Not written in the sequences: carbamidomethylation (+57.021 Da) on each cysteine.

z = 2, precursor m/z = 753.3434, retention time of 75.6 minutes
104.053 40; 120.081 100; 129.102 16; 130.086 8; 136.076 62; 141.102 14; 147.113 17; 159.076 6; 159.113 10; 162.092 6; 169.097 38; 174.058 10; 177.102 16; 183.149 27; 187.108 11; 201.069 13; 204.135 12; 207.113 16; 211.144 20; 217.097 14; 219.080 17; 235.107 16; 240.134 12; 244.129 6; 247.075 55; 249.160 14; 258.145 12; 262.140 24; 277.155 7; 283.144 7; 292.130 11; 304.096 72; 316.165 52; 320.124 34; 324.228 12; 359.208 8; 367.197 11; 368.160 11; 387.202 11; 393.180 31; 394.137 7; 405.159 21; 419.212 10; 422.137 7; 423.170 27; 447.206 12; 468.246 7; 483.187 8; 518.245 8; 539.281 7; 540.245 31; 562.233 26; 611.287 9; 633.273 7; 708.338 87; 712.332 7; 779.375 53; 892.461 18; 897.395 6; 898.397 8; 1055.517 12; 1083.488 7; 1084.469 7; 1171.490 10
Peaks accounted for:
147.11	y1 +K
262.14	y2 +D
393.18	y3 +M
540.25	y4 +F
611.29	y5 +A
708.34	y6 +P
779.38	y7 +A
892.46	y8 +I
1055.52	y9 +Y
247.08	b2 +MD
304.10	b3 +G
129.10	y1-H2O
130.09	y1-NH3
244.13	y2-H2O
219.08	a2
141.10	int AP-CO
169.10	int AP
240.13	int APA
249.16	int YI-CO
277.16	int YI
316.17	int PAF
320.12	int DGF
368.16	int GFY
387.20	int APAF
447.21	int PAFM
483.19	int DGFY
562.23	int PAFMD
104.05	imm M
120.08	imm F
136.08	imm Y
Candidate peptides:
1. MDGFYIAPAFMDK (0.99)
Modified residues: none; Matched intensity: 70%; Bond coverage: 11 of 12; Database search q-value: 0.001; Specificity: one end was not made by the enzyme

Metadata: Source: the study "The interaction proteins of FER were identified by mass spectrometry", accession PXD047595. In terms of species, the sample is from Arabidopsis thaliana. Recorded for this sample: genotype: FER-GFP transgenic; treatment: FER-GFP pull-down. The enzyme used for digestion was trypsin. Measured on Q Exactive Plus (HCD).